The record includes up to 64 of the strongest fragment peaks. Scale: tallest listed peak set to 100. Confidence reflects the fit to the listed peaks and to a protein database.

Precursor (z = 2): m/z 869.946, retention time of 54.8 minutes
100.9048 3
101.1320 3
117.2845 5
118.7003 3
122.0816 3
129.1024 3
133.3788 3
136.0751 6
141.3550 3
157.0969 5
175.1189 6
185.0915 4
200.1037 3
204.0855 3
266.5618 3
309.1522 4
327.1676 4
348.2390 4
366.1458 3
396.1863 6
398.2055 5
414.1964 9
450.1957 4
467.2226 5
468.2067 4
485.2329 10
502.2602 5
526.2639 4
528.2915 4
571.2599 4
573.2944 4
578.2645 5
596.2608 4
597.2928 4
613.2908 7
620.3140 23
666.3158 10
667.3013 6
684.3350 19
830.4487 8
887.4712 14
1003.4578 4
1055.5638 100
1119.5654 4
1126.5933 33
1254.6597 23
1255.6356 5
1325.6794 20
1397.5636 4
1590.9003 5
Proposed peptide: SPTQAQAPAGPLPGQYR (confidence 99%)
Monoisotopic mass: 1737.8798 Da; Matched intensity: 83%; Cleavages seen: 9 of 16; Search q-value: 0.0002
Fragment assignments:
mz,ion
136.0751,Imm-Y
157.0969,a(2)
175.1189,y(1)
185.0915,b(2)
200.1037,int QA
309.1522,int PTQ-H2O
327.1676,int PTQ
396.1863,b(4)-H2O
398.2055,int PTQA
414.1964,b(4)
467.2226,b(5)-H2O
468.2067,b(5)-NH3
485.2329,b(5)
526.2639,int PTQAQ
528.2915,y(10)++
596.2608,b(6)-NH3
597.2928,int PTQAQA
613.2908,b(6)
620.3140,y(5)
666.3158,b(7)-H2O
667.3013,b(7)-NH3
684.3350,b(7)
830.4487,y(7)
887.4712,y(8)
1055.5638,y(10)
1119.5654,b(12)
1126.5933,y(11)
1254.6597,y(12)
1255.6356,b(14)-H2O
1325.6794,y(13)

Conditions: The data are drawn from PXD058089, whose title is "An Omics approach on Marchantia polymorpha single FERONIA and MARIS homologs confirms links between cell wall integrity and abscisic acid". Sample from Marchantia polymorpha. Digestion: trypsin. Fragmentation: HCD; instrument: Q Exactive Plus.